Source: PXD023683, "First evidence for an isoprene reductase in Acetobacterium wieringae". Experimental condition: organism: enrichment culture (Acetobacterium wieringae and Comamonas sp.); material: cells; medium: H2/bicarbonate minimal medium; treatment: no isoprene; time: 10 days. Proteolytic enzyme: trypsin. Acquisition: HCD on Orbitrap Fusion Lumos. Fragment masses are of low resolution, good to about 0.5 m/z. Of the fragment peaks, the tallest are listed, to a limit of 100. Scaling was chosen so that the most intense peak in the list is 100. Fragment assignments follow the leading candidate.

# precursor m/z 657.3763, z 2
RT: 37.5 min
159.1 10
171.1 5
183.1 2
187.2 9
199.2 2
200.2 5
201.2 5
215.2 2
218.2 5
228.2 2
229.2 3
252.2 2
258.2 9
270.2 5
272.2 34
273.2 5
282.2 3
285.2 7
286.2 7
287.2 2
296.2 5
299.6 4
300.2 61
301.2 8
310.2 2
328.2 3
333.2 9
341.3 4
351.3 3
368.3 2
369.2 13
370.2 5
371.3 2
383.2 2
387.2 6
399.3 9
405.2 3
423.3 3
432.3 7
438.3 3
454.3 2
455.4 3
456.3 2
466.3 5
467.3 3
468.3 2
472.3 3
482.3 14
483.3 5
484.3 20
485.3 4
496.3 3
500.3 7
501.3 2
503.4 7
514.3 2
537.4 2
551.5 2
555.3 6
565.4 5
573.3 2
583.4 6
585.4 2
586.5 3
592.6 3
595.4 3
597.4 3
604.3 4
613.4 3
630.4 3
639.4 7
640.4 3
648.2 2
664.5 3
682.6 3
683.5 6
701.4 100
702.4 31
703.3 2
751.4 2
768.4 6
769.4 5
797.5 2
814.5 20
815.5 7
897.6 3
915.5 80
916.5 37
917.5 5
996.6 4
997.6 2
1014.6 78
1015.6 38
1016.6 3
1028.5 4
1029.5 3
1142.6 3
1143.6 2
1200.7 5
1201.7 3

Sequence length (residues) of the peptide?
The peptide has 12 residues.

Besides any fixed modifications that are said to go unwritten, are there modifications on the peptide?
No, none.

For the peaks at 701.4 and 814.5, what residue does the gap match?
Gap 113.1: leucine or isoleucine (L/I), residue mass 113.1.

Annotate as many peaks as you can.
* 218.2 = y2+
* 333.2 = y3+
* 432.3 = y4+
* 503.4 = y5+
* 604.3 = y6+
* 701.4 = y7+
* 814.5 = y8+
* 915.5 = y9+
* 1014.6 = y10+
* 1200.7 = y11+
* 300.2 = b2+
* 399.3 = b3+
* 500.3 = b4+
* 613.4 = b5+
* 200.2 = y2-H2O+
* 201.2 = y2-NH3+
* 586.5 = y6-H2O+
* 683.5 = y7-H2O+
* 797.5 = y8-NH3+
* 897.6 = y9-H2O+
* 996.6 = y10-H2O+
* 282.2 = b2-H2O+
* 482.3 = b4-H2O+
* 595.4 = b5-H2O+
* 272.2 = a2+
* 472.3 = a4+
* 585.4 = a5+
* 159.1 = immonium W
* 501.3 = b4+ isotope
* 702.4 = y7+ isotope
* 815.5 = y8+ isotope
* 916.5 = y9+ isotope
* 1015.6 = y10+ isotope
* 1201.7 = y11+ isotope

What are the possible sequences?
IWVTLPTAVDAK (prob. 0.99)

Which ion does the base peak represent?
The peak at m/z 701.4 is the ion y7+, which here means the last 7 residues (PTAVDAK), charge 1+.

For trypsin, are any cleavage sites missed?
Count: 0.

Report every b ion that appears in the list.
b2, b3, b4 and b5.

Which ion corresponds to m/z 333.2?
For m/z 333.2, the assignment is y3+: the last 3 residues (DAK), charge 1+.